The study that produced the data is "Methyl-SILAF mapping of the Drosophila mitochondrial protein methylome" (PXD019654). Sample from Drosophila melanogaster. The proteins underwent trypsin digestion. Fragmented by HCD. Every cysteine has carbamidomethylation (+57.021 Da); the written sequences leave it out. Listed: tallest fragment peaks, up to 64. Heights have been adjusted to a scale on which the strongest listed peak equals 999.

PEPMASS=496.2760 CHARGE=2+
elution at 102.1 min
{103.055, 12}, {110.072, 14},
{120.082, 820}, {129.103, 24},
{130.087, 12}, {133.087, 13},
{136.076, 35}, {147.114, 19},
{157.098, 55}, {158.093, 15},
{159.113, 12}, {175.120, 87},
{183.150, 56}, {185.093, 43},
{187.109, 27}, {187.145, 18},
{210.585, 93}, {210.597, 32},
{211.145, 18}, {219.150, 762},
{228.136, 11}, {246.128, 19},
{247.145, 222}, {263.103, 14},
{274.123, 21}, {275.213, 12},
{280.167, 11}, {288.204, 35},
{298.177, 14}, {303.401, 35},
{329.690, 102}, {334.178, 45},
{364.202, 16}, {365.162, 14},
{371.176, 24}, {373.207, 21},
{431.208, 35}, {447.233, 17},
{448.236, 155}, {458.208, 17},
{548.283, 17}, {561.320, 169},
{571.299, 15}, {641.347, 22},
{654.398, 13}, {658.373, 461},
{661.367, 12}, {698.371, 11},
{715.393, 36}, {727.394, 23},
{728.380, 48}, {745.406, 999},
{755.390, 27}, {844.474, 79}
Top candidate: FVSPICLR
Certainty: 99%
Mods: only the fixed ones
Mass error: +5.4 ppm
Share of listed intensity explained: 90%
Cleavages seen: 7 of 7
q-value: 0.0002
From protein: Transmembrane protein 186 (Tmem186, Q059A4)
Precursor neutral mass: 990.537 Da
Stretches of unproven order: none
Identified fragments:
y6: 745.406
Imm-F: 120.082
a2: 219.150
y5: 658.373
b2: 247.145
y4: 561.320
y3: 448.236
y5++: 329.690
y1: 175.120
y7: 844.474
internal PI-CO: 183.150
internal SP-CO: 157.098
y6-NH3: 728.380
b3: 334.178
internal SP: 185.093
y2: 288.204
y3-NH3: 431.208
internal VS: 187.109
internal PIC: 371.176
y6-H2O: 727.394
y5-NH3: 641.347
y6++: 373.207
internal IC: 274.123
internal IC-CO: 246.128
internal PI: 211.145
internal SPIC: 458.208
y6-H2O++: 364.202
y1-NH3: 158.093
internal SPI: 298.177
internal VS-CO: 159.113
internal SPI-H2O: 280.167